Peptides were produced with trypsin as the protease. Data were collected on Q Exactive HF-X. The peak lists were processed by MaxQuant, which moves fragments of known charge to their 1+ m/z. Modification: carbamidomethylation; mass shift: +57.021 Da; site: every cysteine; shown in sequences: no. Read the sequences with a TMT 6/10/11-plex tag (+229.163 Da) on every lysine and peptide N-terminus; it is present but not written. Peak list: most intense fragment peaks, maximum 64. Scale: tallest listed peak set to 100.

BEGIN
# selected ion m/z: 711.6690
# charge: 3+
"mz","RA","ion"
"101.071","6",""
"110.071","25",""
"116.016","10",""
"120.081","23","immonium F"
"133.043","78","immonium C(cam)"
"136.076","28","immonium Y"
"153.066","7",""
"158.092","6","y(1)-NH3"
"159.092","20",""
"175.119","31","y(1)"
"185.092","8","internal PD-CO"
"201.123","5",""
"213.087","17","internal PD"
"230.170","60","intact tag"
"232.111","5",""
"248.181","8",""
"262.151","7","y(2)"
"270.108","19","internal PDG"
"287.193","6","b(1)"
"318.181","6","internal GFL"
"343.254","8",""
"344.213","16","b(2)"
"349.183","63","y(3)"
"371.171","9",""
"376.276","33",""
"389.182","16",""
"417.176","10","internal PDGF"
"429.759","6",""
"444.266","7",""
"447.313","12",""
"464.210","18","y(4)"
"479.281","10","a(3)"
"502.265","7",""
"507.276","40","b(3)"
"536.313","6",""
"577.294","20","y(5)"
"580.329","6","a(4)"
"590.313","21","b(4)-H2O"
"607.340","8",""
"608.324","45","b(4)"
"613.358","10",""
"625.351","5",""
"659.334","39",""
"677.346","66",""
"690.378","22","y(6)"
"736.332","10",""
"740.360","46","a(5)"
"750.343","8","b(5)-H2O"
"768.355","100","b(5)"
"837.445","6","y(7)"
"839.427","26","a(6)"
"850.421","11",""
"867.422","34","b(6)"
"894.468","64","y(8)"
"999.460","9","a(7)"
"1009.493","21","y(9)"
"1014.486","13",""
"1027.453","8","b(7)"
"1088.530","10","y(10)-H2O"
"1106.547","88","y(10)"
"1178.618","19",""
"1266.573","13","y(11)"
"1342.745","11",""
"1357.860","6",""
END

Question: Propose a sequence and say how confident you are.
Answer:
1) GGYTCVCPDGFLLDSSR, 99%

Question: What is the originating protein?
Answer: Latent-transforming growth factor beta-binding protein 4 (LTBP4, Q8N2S1), residues 377 to 393.